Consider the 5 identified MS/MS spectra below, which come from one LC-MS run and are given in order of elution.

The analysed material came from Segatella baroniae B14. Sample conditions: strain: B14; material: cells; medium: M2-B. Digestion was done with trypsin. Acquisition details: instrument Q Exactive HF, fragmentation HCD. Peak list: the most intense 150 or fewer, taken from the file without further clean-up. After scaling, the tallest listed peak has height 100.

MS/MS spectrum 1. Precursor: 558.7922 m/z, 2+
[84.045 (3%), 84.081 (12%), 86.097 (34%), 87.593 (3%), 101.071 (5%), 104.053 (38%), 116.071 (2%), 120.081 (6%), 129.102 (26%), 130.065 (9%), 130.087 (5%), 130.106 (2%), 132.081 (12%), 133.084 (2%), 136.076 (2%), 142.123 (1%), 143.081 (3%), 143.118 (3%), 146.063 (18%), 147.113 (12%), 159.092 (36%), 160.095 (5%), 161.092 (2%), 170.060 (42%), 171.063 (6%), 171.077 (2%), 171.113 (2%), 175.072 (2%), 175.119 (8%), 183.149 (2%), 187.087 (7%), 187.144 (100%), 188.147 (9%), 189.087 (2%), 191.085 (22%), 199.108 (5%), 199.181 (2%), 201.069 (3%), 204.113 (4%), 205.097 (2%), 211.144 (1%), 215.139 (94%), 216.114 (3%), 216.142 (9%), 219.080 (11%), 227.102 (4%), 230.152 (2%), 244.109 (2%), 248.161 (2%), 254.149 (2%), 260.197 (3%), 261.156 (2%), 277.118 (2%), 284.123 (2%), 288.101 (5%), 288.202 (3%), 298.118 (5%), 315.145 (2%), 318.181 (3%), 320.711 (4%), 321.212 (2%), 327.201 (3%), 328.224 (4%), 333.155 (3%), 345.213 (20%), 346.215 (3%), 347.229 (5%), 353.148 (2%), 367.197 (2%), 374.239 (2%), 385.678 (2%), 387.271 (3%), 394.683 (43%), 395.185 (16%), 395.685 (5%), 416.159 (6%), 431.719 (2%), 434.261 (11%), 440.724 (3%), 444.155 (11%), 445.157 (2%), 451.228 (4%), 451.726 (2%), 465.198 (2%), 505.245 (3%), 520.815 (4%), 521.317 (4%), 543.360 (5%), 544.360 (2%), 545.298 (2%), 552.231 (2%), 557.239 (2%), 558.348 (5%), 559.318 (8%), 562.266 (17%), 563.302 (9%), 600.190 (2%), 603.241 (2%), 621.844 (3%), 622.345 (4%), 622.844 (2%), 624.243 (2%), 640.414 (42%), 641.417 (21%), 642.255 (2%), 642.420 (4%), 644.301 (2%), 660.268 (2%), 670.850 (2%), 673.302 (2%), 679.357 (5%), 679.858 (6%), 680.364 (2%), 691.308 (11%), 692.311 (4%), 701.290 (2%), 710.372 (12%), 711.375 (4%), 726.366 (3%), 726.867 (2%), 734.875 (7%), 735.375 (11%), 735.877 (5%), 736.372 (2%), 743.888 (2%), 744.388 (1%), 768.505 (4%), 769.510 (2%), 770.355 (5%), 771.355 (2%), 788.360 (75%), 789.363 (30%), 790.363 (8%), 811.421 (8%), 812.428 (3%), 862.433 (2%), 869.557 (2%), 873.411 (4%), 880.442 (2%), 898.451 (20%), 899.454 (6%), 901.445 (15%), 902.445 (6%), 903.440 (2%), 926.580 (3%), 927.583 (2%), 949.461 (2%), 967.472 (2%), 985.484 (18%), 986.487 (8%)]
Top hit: TLLPEGC[Carbamidomethyl]PTK at M+1 (prob. 99%)
Bond coverage: 8 of 9
Observed mass: 1115.570 Da (M+1 peak)
Matched peaks:
- 84.05: E-18 immonium
- 84.08: K-17 immonium
- 86.10: L/I immonium
- 129.10: y1-18
- 130.09: y1-17
- 130.11: y1-18+i
- 147.11: y1
- 171.11: internal PT-28
- 183.15: internal LP-28
- 187.14: a2
- 188.15: a2+i
- 199.11: internal PT
- 211.14: internal LP
- 215.14: b2
- 216.14: b2+i
- 227.10: internal PE
- 230.15: y2-18
- 248.16: y2
- 284.12: internal PEG
- 327.20: y3-18
- 328.22: b3
- 345.21: y3
- 346.22: y3+i
- 385.68: y7-18^2
- 394.68: y7^2
- 395.19: y7^2+i
- 395.69: y7^2+2i
- 416.16: internal GC[Carbamidomethyl]PT
- 444.16: internal PEGC[Carbamidomethyl]
- 445.16: internal PEGC[Carbamidomethyl]+i
- 451.23: y8^2
- 451.73: y8^2+i
- 505.25: y4
- 562.27: y5
- 642.26: internal PEGC[Carbamidomethyl]PT
- 673.30: y6-18
- 691.31: y6
- 692.31: y6+i
- 770.36: y7-18
- 771.36: y7-18+i
- 788.36: y7
- 789.36: y7+i
- 790.36: y7+2i
- 901.45: y8
- 902.45: y8+i

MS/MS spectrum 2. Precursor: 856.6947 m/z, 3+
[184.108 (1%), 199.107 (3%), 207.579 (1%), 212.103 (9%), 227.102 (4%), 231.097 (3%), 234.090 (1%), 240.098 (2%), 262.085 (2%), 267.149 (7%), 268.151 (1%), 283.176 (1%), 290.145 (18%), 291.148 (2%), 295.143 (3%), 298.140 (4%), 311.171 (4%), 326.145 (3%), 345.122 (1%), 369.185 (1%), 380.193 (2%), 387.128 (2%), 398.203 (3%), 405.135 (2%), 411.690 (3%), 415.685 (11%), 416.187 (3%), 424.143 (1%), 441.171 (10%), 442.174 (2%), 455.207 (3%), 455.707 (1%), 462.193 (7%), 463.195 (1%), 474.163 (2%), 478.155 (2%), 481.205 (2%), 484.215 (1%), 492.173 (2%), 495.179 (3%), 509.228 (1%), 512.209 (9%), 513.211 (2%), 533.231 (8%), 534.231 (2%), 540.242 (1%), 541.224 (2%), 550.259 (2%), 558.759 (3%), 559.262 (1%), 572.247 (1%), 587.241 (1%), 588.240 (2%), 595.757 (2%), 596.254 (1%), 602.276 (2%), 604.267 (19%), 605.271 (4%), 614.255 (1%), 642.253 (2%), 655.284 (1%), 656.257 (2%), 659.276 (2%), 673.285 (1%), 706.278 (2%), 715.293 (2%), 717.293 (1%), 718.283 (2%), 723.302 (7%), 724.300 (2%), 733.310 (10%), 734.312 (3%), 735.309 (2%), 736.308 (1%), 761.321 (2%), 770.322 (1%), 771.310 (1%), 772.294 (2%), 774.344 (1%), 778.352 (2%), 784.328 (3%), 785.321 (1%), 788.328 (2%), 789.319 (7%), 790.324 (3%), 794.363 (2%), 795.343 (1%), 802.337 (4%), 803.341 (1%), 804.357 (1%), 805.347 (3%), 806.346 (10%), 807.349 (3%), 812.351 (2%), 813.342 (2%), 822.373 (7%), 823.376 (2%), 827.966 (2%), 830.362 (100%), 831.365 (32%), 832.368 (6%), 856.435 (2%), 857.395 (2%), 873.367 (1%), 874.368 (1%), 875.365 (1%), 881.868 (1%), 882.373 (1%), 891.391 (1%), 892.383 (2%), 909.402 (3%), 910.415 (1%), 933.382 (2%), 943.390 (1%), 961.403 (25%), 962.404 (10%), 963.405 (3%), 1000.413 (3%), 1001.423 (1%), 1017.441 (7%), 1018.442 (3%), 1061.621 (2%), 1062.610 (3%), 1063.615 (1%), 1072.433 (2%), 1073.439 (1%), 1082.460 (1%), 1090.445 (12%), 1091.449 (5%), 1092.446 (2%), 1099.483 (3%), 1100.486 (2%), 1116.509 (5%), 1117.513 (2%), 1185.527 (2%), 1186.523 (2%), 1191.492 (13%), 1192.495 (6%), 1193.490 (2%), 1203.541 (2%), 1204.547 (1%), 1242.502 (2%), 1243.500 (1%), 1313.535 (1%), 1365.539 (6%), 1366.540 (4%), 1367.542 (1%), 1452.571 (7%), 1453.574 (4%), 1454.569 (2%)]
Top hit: FFPNNDAPNVSC[Propionamide]TEMPEAAGDDR (prob. 90%)
Error: -2.7 ppm
Bond coverage: 14 of 22
Observed mass: 2567.062 Da
Matched peaks:
- 184.11: internal PN-28
- 199.11: internal PE-28
- 212.10: internal PN
- 227.10: internal PE
- 231.10: internal TE
- 234.09: internal SC[Propionamide]-28
- 262.09: internal SC[Propionamide]
- 267.15: a2
- 268.15: a2+i
- 290.15: y2
- 291.15: y2+i
- 295.14: b2
- 298.14: internal PEA
- 311.17: internal PNV
- 326.15: internal PNN
- 398.20: internal PNVS
- 415.69: y8^2
- 416.19: y8^2+i
- 441.17: internal PNND
- 442.17: internal PNND+i
- 462.19: y4
- 463.20: y4+i
- 481.21: y9^2
- 492.17: internal SC[Propionamide]TE
- 512.21: internal PNNDA
- 513.21: internal PNNDA+i
- 533.23: y5
- 534.23: y5+i
- 541.22: internal PEAAGD
- 572.25: internal PNVSC[Propionamide]
- 587.24: y6-17
- 602.28: b5-18
- 604.27: y6
- 605.27: y6+i
- 715.29: y7-18
- 717.29: b6-18
- 718.28: b6-17
- 733.31: y7
- 734.31: y7+i
- 735.31: y7+2i
- 736.31: y7+3i
- 778.35: a7
- 788.33: b7-18
- 789.32: b7-17
- 790.32: b7-17+i
- 806.35: b7
- 807.35: b7+i
- 812.35: y8-18
- 813.34: y8-17
- 830.36: y8
- 831.37: y8+i
- 832.37: y8+2i
- 881.87: y16^2
- 882.37: y16^2+i
- 943.39: y9-18
- 961.40: y9
- 962.40: y9+i
- 963.41: y9+2i
- 1000.41: b9-17
- 1001.42: b9-17+i
- 1017.44: b9
- 1018.44: b9+i
- 1072.43: y10-18
- 1073.44: y10-18+i
- 1090.45: y10
- 1091.45: y10+i
- 1092.45: y10+2i
- 1099.48: b10-17
- 1100.49: b10-17+i
- 1116.51: b10
- 1117.51: b10+i
- 1185.53: b11-18
- 1186.52: b11-17
- 1191.49: y11
- 1192.50: y11+i
- 1193.49: y11+2i
- 1203.54: b11
- 1204.55: b11+i
- 1365.54: y12
- 1366.54: y12+i
- 1367.54: y12+2i
- 1452.57: y13
- 1453.57: y13+i
- 1454.57: y13+2i

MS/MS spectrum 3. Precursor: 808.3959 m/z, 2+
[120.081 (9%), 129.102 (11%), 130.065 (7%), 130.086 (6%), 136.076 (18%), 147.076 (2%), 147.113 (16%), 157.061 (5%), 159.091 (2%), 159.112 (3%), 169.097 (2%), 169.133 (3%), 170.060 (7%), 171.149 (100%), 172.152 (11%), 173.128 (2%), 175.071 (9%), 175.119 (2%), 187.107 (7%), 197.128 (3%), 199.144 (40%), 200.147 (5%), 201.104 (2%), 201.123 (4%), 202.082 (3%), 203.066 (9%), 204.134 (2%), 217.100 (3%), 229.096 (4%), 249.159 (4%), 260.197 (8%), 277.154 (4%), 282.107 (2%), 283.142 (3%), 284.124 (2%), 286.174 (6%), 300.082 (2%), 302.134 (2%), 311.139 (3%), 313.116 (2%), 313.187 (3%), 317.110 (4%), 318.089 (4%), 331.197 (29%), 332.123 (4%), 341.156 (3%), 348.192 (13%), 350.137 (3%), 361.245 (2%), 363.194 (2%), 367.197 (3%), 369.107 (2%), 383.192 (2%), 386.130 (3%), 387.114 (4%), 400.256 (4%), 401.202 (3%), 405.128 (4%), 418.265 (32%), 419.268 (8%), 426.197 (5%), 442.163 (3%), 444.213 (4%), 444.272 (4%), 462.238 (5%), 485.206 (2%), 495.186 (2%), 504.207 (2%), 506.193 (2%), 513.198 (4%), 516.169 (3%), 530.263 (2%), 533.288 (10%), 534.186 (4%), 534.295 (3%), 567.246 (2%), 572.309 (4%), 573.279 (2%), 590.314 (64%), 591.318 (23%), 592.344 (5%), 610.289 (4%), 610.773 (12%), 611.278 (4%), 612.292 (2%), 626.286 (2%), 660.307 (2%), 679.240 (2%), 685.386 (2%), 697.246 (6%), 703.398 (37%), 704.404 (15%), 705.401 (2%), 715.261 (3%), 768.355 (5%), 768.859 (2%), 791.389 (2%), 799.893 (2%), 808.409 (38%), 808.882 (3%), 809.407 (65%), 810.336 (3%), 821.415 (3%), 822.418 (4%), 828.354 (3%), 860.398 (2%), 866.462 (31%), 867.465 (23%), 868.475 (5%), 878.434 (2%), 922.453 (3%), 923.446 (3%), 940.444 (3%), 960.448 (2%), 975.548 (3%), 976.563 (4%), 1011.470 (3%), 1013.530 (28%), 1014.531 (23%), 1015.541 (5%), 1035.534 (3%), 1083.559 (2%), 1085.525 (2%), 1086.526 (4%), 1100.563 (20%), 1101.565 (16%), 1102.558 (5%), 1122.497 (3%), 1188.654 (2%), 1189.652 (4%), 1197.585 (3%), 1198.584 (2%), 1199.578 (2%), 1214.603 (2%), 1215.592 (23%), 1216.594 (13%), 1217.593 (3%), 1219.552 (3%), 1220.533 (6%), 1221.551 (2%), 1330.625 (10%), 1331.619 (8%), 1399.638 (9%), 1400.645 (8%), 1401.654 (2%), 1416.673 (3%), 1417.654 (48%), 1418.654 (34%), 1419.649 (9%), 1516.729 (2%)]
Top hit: VVSDN[Deamidated]SFYIGDGTLK (prob. 99%)
Error: -0.3 ppm
Bond coverage: 14 of 14
Observed mass: 1614.777 Da
Matched peaks:
- 120.08: F immonium
- 129.10: y1-18
- 130.09: y1-17
- 136.08: Y immonium
- 147.11: y1
- 159.11: internal VS-28
- 169.10: internal VS-18
- 171.15: a2
- 172.15: a2+i
- 175.07: internal SD-28
- 187.11: internal VS
- 199.14: b2
- 200.15: b2+i
- 203.07: internal SD
- 249.16: internal YI-28
- 260.20: y2
- 277.15: internal YI
- 283.14: internal FY-28
- 284.12: internal VSD-18
- 286.17: b3
- 302.13: internal VSD
- 311.14: internal FY
- 332.12: internal N[Deamidated]SF-18
- 350.14: internal N[Deamidated]SF
- 361.25: y3
- 383.19: b4-18
- 400.26: y4-18
- 401.20: b4
- 405.13: internal SDN[Deamidated]S
- 418.27: y4
- 419.27: y4+i
- 513.20: internal N[Deamidated]SFY
- 533.29: y5
- 534.30: y5+i
- 572.31: y6-18
- 590.31: y6
- 591.32: y6+i
- 685.39: y7-18
- 703.40: y7
- 704.40: y7+i
- 705.40: y7+2i
- 866.46: y8
- 867.47: y8+i
- 868.48: y8+2i
- 1013.53: y9
- 1014.53: y9+i
- 1015.54: y9+2i
- 1100.56: y10
- 1101.57: y10+i
- 1197.59: y11-18
- 1198.58: y11-18+i
- 1199.58: y11-18+2i
- 1215.59: y11
- 1216.59: y11+i
- 1217.59: y11+2i
- 1330.63: y12
- 1331.62: y12+i
- 1399.64: y13-18
- 1400.65: y13-18+i
- 1401.65: y13-18+2i
- 1417.65: y13
- 1418.65: y13+i
- 1419.65: y13+2i
- 1516.73: y14

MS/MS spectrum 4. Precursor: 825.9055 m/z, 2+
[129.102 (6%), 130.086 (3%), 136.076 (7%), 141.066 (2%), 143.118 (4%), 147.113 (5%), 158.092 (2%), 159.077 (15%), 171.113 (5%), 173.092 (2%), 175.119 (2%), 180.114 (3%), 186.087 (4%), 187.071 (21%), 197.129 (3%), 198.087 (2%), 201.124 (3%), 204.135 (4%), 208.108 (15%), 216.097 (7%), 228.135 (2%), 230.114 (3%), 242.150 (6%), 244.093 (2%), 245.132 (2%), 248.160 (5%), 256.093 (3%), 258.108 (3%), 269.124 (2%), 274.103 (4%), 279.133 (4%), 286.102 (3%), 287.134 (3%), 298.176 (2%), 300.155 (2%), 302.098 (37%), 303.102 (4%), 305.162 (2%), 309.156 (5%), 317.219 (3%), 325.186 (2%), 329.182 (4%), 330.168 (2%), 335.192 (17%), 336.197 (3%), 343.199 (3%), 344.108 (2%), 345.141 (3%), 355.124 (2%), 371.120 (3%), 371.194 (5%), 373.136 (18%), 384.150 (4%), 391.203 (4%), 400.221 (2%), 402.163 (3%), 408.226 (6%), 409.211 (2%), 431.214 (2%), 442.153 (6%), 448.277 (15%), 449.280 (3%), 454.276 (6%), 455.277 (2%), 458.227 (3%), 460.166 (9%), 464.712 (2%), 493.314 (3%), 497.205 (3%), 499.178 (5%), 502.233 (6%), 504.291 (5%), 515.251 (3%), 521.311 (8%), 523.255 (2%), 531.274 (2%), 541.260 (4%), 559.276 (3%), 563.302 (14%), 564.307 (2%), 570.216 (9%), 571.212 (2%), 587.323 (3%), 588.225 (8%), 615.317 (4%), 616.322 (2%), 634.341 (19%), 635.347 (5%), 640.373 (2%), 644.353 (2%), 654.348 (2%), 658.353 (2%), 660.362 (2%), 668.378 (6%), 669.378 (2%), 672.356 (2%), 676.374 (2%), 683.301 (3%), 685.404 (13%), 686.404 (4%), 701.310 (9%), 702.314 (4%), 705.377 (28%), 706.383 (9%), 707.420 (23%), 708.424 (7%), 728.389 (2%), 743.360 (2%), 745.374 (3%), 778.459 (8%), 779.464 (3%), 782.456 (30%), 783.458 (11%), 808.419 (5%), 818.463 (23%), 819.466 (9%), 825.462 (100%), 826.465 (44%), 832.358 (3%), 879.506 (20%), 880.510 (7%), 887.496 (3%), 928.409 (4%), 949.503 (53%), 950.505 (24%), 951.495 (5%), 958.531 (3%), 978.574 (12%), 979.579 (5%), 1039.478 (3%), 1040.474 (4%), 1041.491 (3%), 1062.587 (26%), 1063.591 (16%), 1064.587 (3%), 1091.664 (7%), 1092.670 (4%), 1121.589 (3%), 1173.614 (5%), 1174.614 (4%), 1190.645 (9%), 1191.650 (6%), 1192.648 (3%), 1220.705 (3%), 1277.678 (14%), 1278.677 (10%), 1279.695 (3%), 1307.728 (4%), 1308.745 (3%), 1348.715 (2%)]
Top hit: DADASQIMLAADISTK at M+1 (prob. 99%)
Bond coverage: 14 of 15
Observed mass: 1649.796 Da (M+1 peak)
Matched peaks:
- 129.10: y1-18
- 130.09: y1-17
- 147.11: y1
- 159.08: a2
- 187.07: b2
- 198.09: internal SQ-18
- 201.12: internal IS
- 216.10: internal SQ
- 242.15: internal QI
- 245.13: internal IM
- 248.16: y2
- 258.11: internal ADA
- 269.12: internal ASQ-18
- 274.10: a3
- 287.13: internal ASQ
- 300.16: internal ADI
- 302.10: b3
- 303.10: b3+i
- 329.18: internal SQI
- 335.19: y3
- 336.20: y3+i
- 345.14: a4
- 355.12: b4-18
- 371.19: internal LAAD
- 373.14: b4
- 400.22: internal ASQI
- 402.16: internal DASQ
- 442.15: b5-18
- 448.28: y4
- 449.28: y4+i
- 460.17: b5
- 563.30: y5
- 564.31: y5+i
- 570.22: b6-18
- 588.23: b6
- 634.34: y6
- 635.35: y6+i
- 683.30: b7-18
- 701.31: b7
- 702.31: b7+i
- 705.38: y7
- 706.38: y7+i
- 818.46: y8
- 819.47: y8+i
- 832.36: b8
- 928.41: b9-17
- 949.50: y9
- 950.51: y9+i
- 1062.59: y10
- 1063.59: y10+i
- 1064.59: y10+2i
- 1173.61: y11-17
- 1174.61: y11-17+i
- 1190.65: y11
- 1191.65: y11+i
- 1192.65: y11+2i
- 1277.68: y12
- 1278.68: y12+i
- 1348.72: y13

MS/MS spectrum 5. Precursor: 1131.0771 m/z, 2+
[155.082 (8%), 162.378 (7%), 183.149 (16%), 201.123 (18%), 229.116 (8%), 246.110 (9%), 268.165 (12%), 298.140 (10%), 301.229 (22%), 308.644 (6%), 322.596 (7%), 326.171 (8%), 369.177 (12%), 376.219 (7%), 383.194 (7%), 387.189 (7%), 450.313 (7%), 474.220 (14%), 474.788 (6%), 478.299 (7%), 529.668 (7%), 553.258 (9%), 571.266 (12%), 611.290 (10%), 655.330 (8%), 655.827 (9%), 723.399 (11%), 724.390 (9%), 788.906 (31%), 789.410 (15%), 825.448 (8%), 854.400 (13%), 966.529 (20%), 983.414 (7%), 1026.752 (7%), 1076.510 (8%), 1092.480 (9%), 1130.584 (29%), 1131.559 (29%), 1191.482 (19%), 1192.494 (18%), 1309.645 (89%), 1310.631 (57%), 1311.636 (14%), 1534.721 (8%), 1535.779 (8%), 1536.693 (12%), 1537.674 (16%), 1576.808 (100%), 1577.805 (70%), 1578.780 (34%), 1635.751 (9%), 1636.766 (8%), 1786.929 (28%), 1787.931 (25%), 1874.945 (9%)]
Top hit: DISASPLPGLPMDATASLFSAAK at M+1 (prob. 90%)
Bond coverage: 9 of 22
Observed mass: 2260.140 Da (M+1 peak)
Matched peaks:
- 155.08: internal PG
- 201.12: a2
- 229.12: b2
- 246.11: internal SAS
- 268.17: internal LPG
- 298.14: b3-18
- 369.18: b4-18
- 376.22: y4
- 387.19: b4
- 474.22: b5
- 478.30: internal PLPGL
- 553.26: b6-18
- 571.27: b6
- 611.29: internal PGLPMD
- 655.33: y13^2
- 655.83: y13^2+i
- 723.40: y7
- 788.91: y16^2
- 789.41: y16^2+i
- 966.53: y10
- 1130.58: prec^2
- 1309.65: y13
- 1576.81: y16
- 1577.81: y16+i
- 1786.93: y18
- 1787.93: y18+i